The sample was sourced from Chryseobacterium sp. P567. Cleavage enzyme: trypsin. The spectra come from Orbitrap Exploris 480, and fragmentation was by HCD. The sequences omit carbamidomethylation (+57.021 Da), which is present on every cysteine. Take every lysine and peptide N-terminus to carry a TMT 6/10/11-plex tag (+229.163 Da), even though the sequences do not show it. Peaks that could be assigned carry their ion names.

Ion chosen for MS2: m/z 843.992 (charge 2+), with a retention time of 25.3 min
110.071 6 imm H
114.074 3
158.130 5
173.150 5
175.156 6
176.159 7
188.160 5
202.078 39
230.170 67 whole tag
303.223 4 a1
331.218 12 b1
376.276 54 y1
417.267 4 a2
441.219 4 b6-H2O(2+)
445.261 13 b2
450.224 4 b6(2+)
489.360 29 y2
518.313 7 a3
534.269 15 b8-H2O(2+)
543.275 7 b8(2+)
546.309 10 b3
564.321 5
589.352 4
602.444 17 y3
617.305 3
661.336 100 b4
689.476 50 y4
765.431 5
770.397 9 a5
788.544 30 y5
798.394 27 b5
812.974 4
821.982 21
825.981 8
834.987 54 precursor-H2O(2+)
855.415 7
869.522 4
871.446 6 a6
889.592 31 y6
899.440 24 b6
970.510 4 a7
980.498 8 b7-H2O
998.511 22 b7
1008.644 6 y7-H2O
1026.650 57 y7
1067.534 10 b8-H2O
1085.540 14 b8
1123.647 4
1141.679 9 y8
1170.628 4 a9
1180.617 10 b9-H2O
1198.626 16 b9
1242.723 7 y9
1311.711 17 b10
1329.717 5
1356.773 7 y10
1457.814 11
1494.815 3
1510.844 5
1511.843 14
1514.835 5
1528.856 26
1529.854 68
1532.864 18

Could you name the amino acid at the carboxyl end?
Lysine, i.e. K.

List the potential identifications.
TNTDHTVSLLK
Probability correct: 99%

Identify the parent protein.
DNA gyrase/topoisomerase IV subunit A (EU348_10420, A0A411DMK3, Chryseobacterium indologenes), residues 329 to 339.